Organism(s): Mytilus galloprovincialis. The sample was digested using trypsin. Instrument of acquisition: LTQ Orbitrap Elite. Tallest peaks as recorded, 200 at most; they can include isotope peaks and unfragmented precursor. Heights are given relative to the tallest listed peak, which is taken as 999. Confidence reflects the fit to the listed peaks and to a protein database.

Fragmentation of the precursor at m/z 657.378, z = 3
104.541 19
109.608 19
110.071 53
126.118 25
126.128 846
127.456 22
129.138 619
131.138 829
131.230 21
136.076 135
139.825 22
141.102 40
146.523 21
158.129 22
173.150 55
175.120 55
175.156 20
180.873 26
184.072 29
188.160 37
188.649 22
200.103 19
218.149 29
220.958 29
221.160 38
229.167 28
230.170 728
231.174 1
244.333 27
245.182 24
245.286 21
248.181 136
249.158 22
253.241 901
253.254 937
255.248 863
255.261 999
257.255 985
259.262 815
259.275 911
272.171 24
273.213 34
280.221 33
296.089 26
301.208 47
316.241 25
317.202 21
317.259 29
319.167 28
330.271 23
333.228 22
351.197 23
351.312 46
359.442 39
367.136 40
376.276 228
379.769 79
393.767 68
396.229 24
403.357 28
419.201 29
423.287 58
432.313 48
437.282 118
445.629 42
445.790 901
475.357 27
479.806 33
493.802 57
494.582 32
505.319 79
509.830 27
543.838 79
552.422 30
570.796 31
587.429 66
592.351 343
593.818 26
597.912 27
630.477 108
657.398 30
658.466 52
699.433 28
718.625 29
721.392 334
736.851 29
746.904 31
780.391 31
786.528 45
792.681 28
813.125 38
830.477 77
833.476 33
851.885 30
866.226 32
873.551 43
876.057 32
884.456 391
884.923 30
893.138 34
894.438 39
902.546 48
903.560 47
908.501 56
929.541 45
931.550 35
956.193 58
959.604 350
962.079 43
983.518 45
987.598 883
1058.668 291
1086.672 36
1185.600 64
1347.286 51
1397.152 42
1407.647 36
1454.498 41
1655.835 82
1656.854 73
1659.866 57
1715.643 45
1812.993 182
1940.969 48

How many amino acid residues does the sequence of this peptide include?
Residue count: 11.

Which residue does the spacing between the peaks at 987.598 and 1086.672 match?
Gap: 99.074 | Match: valine (V) | Residue mass: 99.068

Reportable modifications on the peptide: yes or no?
Yes. To report: a TMT 6/10/11-plex tag on the N-terminus, a TMT 6/10/11-plex tag on K1 and a TMT 6/10/11-plex tag on K11.

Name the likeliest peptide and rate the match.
{"(tmt)-K(tmt)AQSNVYESEK(tmt)": "high, 99%"}

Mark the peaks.
987.598 -> b5, 126.128 -> reporter, 131.138 -> reporter, 230.170 -> intact tag, 129.138 -> reporter, 884.456 -> y5, 959.604 -> a5, 592.351 -> y3, 721.392 -> y4, 1058.668 -> a6, 376.276 -> y1, 136.076 -> immonium Y, 437.282 -> b4(2+), 630.477 -> a2, 543.838 -> b6(2+), 505.319 -> y2, 393.767 -> b3(2+), 587.429 -> b1, 786.528 -> b3, 983.518 -> y6, 873.551 -> b4, 1086.672 -> b6, 126.118 -> reporter, 231.174 -> intact tag 13C

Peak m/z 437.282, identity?
m/z 437.282 is b4(2+): the first 4 residues (KAQS), charge 2+.

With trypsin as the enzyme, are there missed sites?
Number missed: 1, directly after K1.

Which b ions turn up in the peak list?
b1, b3, b4, b5 and b6.

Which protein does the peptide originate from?
Methyltransferase type 11 domain-containing protein (MGAL_10B049670, A0A8B6H7Z8), residues 39 to 49; the same sequence is also encoded elsewhere (other genes: 2).